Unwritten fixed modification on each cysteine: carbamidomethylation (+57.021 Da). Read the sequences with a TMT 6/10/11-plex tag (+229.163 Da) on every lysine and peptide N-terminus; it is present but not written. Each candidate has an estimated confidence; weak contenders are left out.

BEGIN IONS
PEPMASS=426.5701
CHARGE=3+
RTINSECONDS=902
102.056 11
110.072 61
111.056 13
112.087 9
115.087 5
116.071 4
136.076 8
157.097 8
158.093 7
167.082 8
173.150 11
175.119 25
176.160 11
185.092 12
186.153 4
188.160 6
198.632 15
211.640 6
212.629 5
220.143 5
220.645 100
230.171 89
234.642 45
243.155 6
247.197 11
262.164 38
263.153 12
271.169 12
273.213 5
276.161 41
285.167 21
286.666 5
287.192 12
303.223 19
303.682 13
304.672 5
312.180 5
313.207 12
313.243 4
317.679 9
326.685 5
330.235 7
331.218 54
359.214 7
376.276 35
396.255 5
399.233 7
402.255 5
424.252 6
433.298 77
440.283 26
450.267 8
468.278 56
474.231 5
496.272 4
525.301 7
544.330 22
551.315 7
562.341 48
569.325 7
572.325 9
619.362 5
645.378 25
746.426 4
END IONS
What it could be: {"THTM[+15.9949]EGK": "99%"}
Calculated mass: 1276.6851 Da
Matched intensity: 58%
Cleavages seen: 6 of 6
Precursor neutral mass: 1276.688 Da
Residues the ladder does not order: none
Marked peaks:
y1 376.28
y2 433.30
y3 562.34
b1 331.22
b2 468.28
b2²⁺ 234.64
b3 569.33
b3²⁺ 285.17
y3-H2O 544.33
y4-CH4SO 645.38
y5-CH4SO 746.43
b2-H2O 450.27
b3-H2O 551.32
b3-H2O²⁺ 276.16
a1 303.22
a2 440.28
imm(E) 102.06
imm(H) 110.07
whole tag 230.17

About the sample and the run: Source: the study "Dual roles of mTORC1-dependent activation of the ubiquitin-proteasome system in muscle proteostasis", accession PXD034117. The biological material was derived from Mus musculus. Gastrocnemius or tibialis anterior lysed in SDC, trypsin digested, TMT 10-plex labeled, high-pH fractionated into 12 fractions; nanoLC (EASY-nLC 1000, C18, 90 min gradient) on Q Exactive HF, HCD. Experimental condition: material: skeletal muscle. Proteolysis: trypsin. Source instrument: Q Exactive HF.